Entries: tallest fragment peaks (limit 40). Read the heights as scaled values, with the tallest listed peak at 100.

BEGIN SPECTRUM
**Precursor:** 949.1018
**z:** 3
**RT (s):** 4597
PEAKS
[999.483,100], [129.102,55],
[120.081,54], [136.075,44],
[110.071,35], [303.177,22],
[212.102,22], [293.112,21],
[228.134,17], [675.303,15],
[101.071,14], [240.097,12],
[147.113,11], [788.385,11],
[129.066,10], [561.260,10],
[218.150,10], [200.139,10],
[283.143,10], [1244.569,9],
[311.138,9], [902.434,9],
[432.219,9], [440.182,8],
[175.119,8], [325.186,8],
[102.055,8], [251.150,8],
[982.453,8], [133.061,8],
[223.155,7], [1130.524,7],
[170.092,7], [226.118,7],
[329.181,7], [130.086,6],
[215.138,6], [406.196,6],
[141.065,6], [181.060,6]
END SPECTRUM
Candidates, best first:
* FN(+0.98)KDQQSAFYEILNM(+15.99)PNLNEEQR [35%]
* FNKDQQSAFYEILN(+0.98)M(+15.99)PNLNEEQR [20%]
* FNKDQQ(+0.98)SAFYEILNM(+15.99)PNLNEEQR [10%]
* FNKDQQSAFYEILNM(+15.99)PNLNEEQR picked at isotope +1 [10%]
Identified fragments, taking the likeliest candidate:
101.071  immonium Q
102.055  immonium E
120.081  immonium F
136.075  immonium Y
175.119  y1
200.139  internal-LN-CO
212.102  internal-PN
228.134  internal-LN
283.143  internal-FY-CO
293.112  internal-YE
303.177  y2
311.138  internal-FY
325.186  internal-PNL
406.196  internal-YEI
432.219  y3
440.182  internal-FYE
561.260  y4
675.303  y5
788.385  y6
902.434  y7
982.453  y8-NH3
999.483  y8

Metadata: The sample was sourced from Mus musculus. Proteolysis was carried out with trypsin. Precursors were fragmented using HCD; instrument: Q Exactive HF.